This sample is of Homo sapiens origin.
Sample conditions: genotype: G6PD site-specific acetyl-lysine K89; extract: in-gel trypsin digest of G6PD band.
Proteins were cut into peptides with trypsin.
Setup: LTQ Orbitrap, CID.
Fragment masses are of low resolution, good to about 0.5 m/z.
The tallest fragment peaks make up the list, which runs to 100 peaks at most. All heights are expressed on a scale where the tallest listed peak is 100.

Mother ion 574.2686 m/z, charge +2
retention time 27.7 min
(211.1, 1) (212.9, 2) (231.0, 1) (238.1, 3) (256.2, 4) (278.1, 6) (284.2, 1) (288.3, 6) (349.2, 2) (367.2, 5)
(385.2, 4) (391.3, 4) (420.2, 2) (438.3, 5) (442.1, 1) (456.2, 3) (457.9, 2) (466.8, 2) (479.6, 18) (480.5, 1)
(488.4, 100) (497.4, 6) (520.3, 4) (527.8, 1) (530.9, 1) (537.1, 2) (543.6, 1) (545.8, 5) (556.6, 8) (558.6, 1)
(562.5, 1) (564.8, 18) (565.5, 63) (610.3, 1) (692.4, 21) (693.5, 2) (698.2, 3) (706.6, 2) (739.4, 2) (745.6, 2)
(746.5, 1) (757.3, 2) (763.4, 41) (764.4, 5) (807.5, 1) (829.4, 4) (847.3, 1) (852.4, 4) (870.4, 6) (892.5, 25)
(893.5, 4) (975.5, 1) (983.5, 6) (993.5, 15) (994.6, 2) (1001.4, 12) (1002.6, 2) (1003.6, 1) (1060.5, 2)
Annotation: 278.1 is y2 +MK; 391.3 is y3 +L; 520.3 is y4 +E; 692.4 is y5 +D[Carbamidomethyl]; 763.4 is y6 +A; 892.5 is y7 +E; 993.5 is y8 +T; 497.4 is y8^2; 545.8 is y9^2 +P; 256.2 is b3 +GPT; 385.2 is b4 +E; 456.2 is b5 +A; 757.3 is b7 +D[Carbamidomethyl]E; 870.4 is b8 +L; 1001.4 is b9 +M; 488.4 is y8-H2O^2; 238.1 is b3-H2O; 367.2 is b4-H2O; 438.3 is b5-H2O; 739.4 is b7-H2O; 852.4 is b8-H2O; 983.5 is b9-H2O; 565.5 is p-H2O^2; 693.5 is y5 isotope; 764.4 is y6 isotope; 893.5 is y7 isotope; 994.6 is y8 isotope; 1002.6 is b9 isotope
What it could be:
1) GPTEAD[Carbamidomethyl]ELMK	0.85
2) something unlisted	0.15
Calculated monoisotopic mass: 1146.5227 Da; Mass error: -0.0 ppm; Intensity explained: 80%; Precursor neutral mass: 1146.523 Da; Residues whose order the peaks leave open: none